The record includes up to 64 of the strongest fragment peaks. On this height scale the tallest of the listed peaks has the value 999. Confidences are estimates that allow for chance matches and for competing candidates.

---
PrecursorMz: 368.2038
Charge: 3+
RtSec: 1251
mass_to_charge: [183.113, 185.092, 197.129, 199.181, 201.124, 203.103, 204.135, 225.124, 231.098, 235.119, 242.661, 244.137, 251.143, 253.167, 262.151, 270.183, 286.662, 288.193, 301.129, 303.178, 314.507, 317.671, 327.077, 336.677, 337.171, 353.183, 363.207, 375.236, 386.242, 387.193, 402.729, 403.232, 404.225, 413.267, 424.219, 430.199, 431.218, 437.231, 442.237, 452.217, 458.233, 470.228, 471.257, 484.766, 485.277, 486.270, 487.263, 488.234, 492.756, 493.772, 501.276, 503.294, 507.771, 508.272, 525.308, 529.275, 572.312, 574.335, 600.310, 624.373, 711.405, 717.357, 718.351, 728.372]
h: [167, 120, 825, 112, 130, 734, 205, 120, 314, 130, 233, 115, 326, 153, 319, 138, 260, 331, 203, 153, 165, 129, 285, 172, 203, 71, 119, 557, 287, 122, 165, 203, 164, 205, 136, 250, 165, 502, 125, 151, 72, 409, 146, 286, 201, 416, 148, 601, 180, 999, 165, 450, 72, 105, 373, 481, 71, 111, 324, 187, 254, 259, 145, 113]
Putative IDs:
1. ASRDVAQLSR | firm, 99%
Modified residues: none; Elemental formula: C44H79N17O16; Theoretical neutral mass: 1101.5891 Da; Error: +0.5 ppm; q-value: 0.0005; Protein's organism: Homo sapiens; Neutral mass: 1101.590 Da
Annotation: y2-H2O = 244.137 | y2 = 262.151 | y3 = 375.236 | b4 = 430.199 | y4-H2O = 485.277 | y4-NH3 = 486.270 | a5 = 501.276 | y4 = 503.294 | y9-NH3(2+) = 507.771 | b5 = 529.275 | y5 = 574.335 | b6 = 600.310 | b7 = 728.372

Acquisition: organism=Homo sapiens. Sample details: health: colorectal cancer. Cleaved with trypsin. Data were collected with HCD fragmentation on Q Exactive.